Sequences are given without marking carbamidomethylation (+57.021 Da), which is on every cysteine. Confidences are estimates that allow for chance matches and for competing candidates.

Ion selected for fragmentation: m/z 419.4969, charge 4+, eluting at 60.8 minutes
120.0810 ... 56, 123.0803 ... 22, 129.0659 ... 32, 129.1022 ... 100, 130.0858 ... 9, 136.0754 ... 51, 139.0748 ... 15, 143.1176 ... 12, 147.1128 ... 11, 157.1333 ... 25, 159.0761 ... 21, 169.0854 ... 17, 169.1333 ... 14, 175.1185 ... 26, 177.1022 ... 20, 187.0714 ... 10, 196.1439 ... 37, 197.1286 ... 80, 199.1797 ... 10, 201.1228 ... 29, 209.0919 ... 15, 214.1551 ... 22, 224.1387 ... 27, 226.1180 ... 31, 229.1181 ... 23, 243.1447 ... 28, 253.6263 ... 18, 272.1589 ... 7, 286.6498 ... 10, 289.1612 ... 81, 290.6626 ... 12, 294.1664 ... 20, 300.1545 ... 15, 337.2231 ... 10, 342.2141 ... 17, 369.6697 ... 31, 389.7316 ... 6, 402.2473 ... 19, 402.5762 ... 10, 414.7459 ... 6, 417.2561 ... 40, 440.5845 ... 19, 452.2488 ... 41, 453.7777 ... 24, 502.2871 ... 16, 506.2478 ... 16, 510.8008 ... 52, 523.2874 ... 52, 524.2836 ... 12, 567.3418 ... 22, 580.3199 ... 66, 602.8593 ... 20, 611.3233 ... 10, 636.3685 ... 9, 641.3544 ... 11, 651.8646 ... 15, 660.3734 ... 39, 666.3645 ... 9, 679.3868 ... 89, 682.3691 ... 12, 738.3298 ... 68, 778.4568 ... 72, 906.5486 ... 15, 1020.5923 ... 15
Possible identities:
1. QIIDAINKVVYKGGR isolated at M+1 - 90%
Modifications: none | Calculated monoisotopic mass: 1672.9624 Da | Matched intensity: 57% | Bonds covered: 11 of 14 | Taxon: Homo sapiens | Measured neutral mass: 1673.958 Da (M+1 peak)
Peak annotations: {"immonium Y": 136.0754, "DA-CO internal": 159.0761, "y1": 175.1185, "DA internal": 187.0714, "ID-CO internal": 201.1228, "a2": 214.1551, "b2-H2O": 224.1387, "ID internal": 229.1181, "NK internal": 243.1447, "y3": 289.1612, "y5^2+": 290.6626, "IDA internal": 300.1545, "b3-H2O": 337.2231, "NKV internal": 342.2141, "y7^2+": 389.7316, "parent-H2O^4+": 414.7459, "y4": 417.2561, "y12^3+": 440.5845, "b4-H2O": 452.2488, "y8^2+": 453.7777, "y9-NH3^2+": 502.2871, "y9^2+": 510.8008, "b5-H2O": 523.2874, "y10^2+": 567.3418, "y5": 580.3199, "y11^2+": 602.8593, "b6-H2O": 636.3685, "y12-NH3^2+": 651.8646, "y12^2+": 660.3734, "y6": 679.3868, "y7": 778.4568, "y8": 906.5486, "y9": 1020.5923}

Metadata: Taxonomy: Homo sapiens. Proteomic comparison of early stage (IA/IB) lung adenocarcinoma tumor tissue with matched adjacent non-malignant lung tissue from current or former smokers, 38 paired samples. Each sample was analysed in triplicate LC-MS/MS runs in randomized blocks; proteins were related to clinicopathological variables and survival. Sample conditions: material: lung tissue; clinical group: adjacent non-malignant lung tissue; method: nanoLC-MS/MS, Q Exactive Plus, data-dependent, label-free. Proteins were digested with trypsin. Which fragmentation method? HCD.